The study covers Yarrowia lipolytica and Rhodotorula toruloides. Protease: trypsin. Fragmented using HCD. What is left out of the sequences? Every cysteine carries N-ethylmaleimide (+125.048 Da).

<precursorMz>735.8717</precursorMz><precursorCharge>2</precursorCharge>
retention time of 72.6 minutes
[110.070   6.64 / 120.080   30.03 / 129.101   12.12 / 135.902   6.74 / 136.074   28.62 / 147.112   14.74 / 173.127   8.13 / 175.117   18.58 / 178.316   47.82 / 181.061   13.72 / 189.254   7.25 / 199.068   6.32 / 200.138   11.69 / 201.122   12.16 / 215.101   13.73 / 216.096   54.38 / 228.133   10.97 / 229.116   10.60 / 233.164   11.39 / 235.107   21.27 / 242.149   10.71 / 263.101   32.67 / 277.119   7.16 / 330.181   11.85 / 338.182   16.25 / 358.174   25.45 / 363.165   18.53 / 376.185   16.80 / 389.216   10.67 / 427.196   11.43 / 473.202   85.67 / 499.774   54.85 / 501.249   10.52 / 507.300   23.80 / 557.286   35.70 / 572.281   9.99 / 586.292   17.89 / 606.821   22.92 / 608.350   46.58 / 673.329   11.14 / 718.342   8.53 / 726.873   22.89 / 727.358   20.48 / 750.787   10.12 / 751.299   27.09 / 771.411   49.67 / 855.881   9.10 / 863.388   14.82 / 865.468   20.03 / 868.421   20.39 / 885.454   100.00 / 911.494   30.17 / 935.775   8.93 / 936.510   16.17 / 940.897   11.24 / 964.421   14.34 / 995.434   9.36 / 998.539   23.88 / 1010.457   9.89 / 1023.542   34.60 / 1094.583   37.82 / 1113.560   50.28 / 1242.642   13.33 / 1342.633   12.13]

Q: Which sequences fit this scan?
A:
1) (-17.03)-QFVDLNYTGFRK, probability 99%

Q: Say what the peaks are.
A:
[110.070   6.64 ? / 120.080   30.03 Imm-F / 129.101   12.12 y1-H2O / 135.902   6.74 ? / 136.074   28.62 Imm-Y / 147.112   14.74 y1 / 173.127   8.13 ? / 175.117   18.58 ? / 178.316   47.82 ? / 181.061   13.72 ? / 189.254   7.25 ? / 199.068   6.32 ? / 200.138   11.69 LN-CO internal / 201.122   12.16 DL-CO internal / 215.101   13.73 VD internal / 216.096   54.38 ? / 228.133   10.97 LN internal / 229.116   10.60 DL internal / 233.164   11.39 ? / 235.107   21.27 ? / 242.149   10.71 ? / 263.101   32.67 ? / 277.119   7.16 ? / 330.181   11.85 a3 / 338.182   16.25 ? / 358.174   25.45 b3 / 363.165   18.53 ? / 376.185   16.80 ? / 389.216   10.67 ? / 427.196   11.43 ? / 473.202   85.67 b4 / 499.774   54.85 y8²⁺ / 501.249   10.52 ? / 507.300   23.80 y4 / 557.286   35.70 y9²⁺ / 572.281   9.99 ? / 586.292   17.89 b5 / 606.821   22.92 y10²⁺ / 608.350   46.58 y5 / 673.329   11.14 ? / 718.342   8.53 ? / 726.873   22.89 prec-H2O²⁺ / 727.358   20.48 prec-NH3²⁺ / 750.787   10.12 ? / 751.299   27.09 ? / 771.411   49.67 y6 / 855.881   9.10 ? / 863.388   14.82 b7 / 865.468   20.03 ? / 868.421   20.39 y7-NH3 / 885.454   100.00 y7 / 911.494   30.17 ? / 935.775   8.93 ? / 936.510   16.17 ? / 940.897   11.24 ? / 964.421   14.34 ? / 995.434   9.36 ? / 998.539   23.88 y8 / 1010.457   9.89 ? / 1023.542   34.60 ? / 1094.583   37.82 ? / 1113.560   50.28 y9 / 1242.642   13.33 ? / 1342.633   12.13 ?]

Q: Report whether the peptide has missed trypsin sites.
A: missed=1; after R11.

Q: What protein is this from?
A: FGENESH: predicted gene_16.167 protein (FGENESH: predicted gene_16.167, A0A0K3CS11, Rhodotorula toruloides), residues 1238 to 1249; the same sequence is also encoded elsewhere (other genes: 5).

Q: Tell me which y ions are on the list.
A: y1, y4, y5, y6, y7, y8, y9 and y10.